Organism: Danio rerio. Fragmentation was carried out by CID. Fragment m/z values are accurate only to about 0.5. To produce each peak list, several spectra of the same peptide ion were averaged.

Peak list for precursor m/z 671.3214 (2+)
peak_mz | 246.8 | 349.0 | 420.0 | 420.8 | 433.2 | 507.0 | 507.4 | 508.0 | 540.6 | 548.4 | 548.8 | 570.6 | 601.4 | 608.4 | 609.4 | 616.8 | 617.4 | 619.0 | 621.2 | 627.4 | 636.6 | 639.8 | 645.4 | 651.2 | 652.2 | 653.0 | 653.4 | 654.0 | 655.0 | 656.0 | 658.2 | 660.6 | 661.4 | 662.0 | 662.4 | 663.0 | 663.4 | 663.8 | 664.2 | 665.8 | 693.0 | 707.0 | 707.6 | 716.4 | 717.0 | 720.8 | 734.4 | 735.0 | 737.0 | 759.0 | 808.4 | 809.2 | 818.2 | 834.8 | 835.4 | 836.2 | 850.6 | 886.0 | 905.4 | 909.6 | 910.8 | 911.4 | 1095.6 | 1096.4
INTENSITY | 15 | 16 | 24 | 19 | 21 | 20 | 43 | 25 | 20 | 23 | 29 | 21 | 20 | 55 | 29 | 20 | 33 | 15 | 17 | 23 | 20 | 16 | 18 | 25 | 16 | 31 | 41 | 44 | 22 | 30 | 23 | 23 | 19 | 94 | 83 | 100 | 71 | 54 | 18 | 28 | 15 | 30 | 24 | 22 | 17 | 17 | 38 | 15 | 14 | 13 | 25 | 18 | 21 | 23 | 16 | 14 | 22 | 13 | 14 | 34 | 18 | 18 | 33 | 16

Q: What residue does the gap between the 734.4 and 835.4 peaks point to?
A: Delta = 101.0; match: threonine (T) (residue mass 101.0).

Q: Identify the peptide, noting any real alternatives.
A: DMWTTVTSATTK (very high, 99%)

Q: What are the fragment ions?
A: 433.2 [b3]; 507.4 [y5]; 548.4 [y10++]; 608.4 [y6]; 609.4 [y6 M+1]; 617.4 [b5-H2O]; 662.0 [prec-H2O++]; 707.6 [y7]; 716.4 [b6-H2O]; 734.4 [b6]; 808.4 [y8]; 835.4 [b7]; 909.6 [y9]; 1095.6 [y10]; 1096.4 [y10 M+1]

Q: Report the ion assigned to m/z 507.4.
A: The identity of the m/z 507.4 peak is y5: the last 5 residues (SATTK), charge 1+.

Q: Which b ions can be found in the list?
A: b3, b6 and b7.

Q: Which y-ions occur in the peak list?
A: y5, y6, y7, y8, y9 and y10.